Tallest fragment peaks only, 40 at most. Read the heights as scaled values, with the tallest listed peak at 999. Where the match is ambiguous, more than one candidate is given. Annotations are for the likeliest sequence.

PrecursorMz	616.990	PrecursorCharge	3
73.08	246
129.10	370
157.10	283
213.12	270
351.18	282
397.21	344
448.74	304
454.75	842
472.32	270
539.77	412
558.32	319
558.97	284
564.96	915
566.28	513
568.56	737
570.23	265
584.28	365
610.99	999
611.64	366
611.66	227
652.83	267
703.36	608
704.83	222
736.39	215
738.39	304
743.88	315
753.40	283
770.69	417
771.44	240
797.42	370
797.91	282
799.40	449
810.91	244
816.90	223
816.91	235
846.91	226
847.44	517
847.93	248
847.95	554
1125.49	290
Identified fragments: none made
Peptide: unidentified

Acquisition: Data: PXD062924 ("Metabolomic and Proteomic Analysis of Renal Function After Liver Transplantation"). Organism of origin: Homo sapiens. Sample details: run type: pooled QC; method: iterative MS/MS, 8 µl injection, HSA/immunoglobulin depleted. Peptides were produced with trypsin as the protease. Fragmentation technique: CID.